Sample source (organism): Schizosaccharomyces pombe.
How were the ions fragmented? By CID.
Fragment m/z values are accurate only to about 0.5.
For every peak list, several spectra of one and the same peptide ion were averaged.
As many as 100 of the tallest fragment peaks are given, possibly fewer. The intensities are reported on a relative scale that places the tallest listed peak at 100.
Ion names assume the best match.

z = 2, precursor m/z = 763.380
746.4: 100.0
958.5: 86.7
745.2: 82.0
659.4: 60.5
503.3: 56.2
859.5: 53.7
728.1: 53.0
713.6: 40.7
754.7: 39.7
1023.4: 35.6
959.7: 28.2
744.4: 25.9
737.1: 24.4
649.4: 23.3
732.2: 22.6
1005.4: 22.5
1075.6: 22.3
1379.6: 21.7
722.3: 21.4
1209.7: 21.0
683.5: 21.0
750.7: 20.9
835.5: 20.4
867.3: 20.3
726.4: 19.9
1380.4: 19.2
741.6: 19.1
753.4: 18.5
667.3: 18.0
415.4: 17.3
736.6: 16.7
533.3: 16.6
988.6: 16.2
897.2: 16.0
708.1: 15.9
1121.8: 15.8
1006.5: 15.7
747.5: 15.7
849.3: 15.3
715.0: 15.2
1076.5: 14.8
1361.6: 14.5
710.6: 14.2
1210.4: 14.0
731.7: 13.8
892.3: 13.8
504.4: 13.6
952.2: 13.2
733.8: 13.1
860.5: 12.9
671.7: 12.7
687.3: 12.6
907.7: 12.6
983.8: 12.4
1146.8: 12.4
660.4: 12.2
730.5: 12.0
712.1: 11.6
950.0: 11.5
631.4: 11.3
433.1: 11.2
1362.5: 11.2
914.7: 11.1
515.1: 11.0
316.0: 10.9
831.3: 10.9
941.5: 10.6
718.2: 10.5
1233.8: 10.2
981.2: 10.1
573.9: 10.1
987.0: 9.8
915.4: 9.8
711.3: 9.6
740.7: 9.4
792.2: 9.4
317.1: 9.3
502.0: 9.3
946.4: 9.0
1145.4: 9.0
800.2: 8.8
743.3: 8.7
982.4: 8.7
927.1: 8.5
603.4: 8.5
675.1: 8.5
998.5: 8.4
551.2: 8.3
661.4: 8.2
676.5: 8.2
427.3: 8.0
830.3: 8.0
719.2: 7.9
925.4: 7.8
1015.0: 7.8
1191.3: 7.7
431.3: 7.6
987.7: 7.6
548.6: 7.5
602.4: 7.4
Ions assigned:
503.3 → y4
602.4 → y5
659.4 → y6
746.4 → y7
859.5 → y8
988.6 → y9
1075.6 → y10
573.9 → y11 2+
667.3 → b6
867.3 → b8
1023.4 → b10
1379.6 → b13
433.1 → b4-H2O
1005.4 → b10-H2O
1361.6 → b13-H2O
754.7 → parent-H2O 2+
504.4 → y4 iso1
660.4 → y6 iso1
747.5 → y7 iso1
860.5 → y8 iso1
1006.5 → b10-H2O iso1
1076.5 → y10 iso1
1362.5 → b13-H2O iso1
1380.4 → b13 iso1
Best candidate: EYSASELSGVWAVK
Chance of being right: 99%
Competing matches: none in contention
Mods: none
Formula: C69H104N16O23
Theoretical neutral mass: 1524.7460 Da
Backbone bonds with an ion: 9 of 13
Protein match: Protein sda1 (sda1, Q10342)
Species: Schizosaccharomyces pombe